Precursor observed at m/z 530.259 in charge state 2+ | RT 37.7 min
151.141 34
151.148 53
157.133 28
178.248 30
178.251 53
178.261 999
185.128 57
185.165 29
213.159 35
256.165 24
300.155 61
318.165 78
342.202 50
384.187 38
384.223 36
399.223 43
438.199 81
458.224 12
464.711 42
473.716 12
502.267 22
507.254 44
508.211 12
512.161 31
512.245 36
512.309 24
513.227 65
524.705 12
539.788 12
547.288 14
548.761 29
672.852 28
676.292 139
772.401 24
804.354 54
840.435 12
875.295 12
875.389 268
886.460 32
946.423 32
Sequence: LAAQYEHDL
Confidence: 99%
Elemental formula: C47H70N12O16
Cleavages seen: 7 of 8
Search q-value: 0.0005
Measured neutral mass: 1058.503 Da
Residues whose order the peaks leave open: H7-D8
Ions assigned: 875.39: y7, 676.29: y5, 438.20: y7(2+), 513.23: y4, 185.13: b2, 804.35: y6, 464.71: b8(2+), 384.19: y3, 384.22: b4, 946.42: y8, 157.13: a2, 256.17: b3, 547.29: b5, 473.72: y8(2+)

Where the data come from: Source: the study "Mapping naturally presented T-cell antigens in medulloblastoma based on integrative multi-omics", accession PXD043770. Source organism: Homo sapiens. Recorded for this sample: material: brain tumor tissue; clinical group: medulloblastoma; extract: HLA class I immunoprecipitation (W6/32). The peptides were measured without protease digestion. Instrument: Orbitrap Fusion Lumos (fragmentation by CID).